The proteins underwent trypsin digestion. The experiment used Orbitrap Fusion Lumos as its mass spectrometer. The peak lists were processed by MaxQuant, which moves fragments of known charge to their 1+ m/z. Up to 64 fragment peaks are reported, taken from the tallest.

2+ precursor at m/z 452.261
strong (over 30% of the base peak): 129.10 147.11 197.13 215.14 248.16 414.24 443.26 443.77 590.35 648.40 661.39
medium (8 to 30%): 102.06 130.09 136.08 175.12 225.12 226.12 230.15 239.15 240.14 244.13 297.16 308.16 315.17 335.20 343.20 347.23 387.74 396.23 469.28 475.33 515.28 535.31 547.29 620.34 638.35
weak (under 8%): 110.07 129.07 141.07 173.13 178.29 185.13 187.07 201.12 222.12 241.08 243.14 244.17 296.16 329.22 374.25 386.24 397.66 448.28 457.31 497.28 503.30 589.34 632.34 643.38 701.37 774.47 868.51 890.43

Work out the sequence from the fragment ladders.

The neutral mass calculated from the precursor m/z 452.261 and charge 2+ is 902.507 Da.

y series, C-terminal end first, starting from the mass of water plus a proton (19.018):
y1 147.11: +128.09 = K
y2 248.16: +101.05 = T
y3 347.23: +99.07 = V
y4 475.33: +128.10 = K
y5 590.35: +115.02 = D
y6 661.39: +71.04 = A
y7 774.47: +113.08 = L/I
Going from the last y ion to the whole peptide (MH+): 129.04 = E

Result: ELADKVTK, 902.507 Da (calculated). The masses do not tell L from I, so that choice is not read from the ladders.

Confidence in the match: very strong
Fragment assignments:
147.11  y1
248.16  y2
347.23  y3
475.33  y4
590.35  y5
661.39  y6
774.47  y7
387.74  y7 2+
243.14  b2
129.10  y1-H2O
130.09  y1-NH3
230.15  y2-H2O
329.22  y3-H2O
457.31  y4-H2O
643.38  y6-H2O
225.12  b2-H2O
296.16  b3-H2O
638.35  b6-H2O
102.06  a1
215.14  a2
443.26  parent-H2O 2+
173.13  internal VT-CO
185.13  internal LA
187.07  internal AD
201.12  internal VT
244.13  internal DK
315.17  internal ADK
343.20  internal DKV
414.24  internal ADKV